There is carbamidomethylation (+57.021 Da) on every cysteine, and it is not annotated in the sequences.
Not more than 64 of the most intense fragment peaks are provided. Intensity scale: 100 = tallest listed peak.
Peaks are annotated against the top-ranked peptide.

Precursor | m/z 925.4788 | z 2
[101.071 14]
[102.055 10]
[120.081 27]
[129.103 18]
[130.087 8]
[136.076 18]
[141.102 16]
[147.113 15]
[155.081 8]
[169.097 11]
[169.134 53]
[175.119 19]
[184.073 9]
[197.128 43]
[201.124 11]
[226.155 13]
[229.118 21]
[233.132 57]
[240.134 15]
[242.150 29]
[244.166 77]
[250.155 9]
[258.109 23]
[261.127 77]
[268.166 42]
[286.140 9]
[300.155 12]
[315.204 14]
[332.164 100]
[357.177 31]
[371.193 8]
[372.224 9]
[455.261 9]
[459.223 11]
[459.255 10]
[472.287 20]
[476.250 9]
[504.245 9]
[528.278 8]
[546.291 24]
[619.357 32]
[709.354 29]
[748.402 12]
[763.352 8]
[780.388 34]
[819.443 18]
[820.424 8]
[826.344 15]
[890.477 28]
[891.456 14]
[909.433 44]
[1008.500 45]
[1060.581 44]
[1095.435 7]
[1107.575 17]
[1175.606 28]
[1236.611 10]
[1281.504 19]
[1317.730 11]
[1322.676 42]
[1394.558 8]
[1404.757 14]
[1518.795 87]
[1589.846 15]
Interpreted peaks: 175.119: y1, 472.287: y4, 619.357: y5, 748.402: y6, 819.443: y7, 890.477: y8, 1060.581: y10, 1175.606: y11, 1322.676: y12, 1518.795: y14, 1589.846: y15, 261.127: b2, 332.164: b3, 455.261: y4-NH3, 197.128: b2-CH4SO, 268.166: b3-CH4SO, 233.132: a2, 141.102: internal-AP-CO, 169.097: internal-AP, 201.124: internal-SI, 242.150: internal-GLA, 286.140: internal-DGL, 357.177: internal-DGLA, 459.223: internal-PVFD, 102.055: Imm-E, 120.081: Imm-F
Call: M[Oxidation]IAPVFDGLAAEFPSIR
Posterior probability: 0.99
Alternative assignments: none close
Elemental formula: C85H132N20O24S | Calculated monoisotopic mass: 1848.9444 Da | Mass error: -0.7 ppm | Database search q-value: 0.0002 | From protein: Thioredoxin domain-containing protein (D9Q98_001082, A0A9D4U0T0) | Species: Chlorella vulgaris | Neutral mass: 1848.943 Da | Order not fixed by the main ion series: M1-I2, P4-V5, G8-L9, P14-I16

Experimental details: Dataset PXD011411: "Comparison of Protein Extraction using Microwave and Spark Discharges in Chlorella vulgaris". Sampled organism(s): Chlorella vulgaris. Conditions of this sample: material: whole cells; treatment: spark discharge; extract: pellet; time: directly processed. Proteins were subjected to digestion with trypsin. The peptide ions were fragmented by HCD; the mass spectrometer was Q Exactive.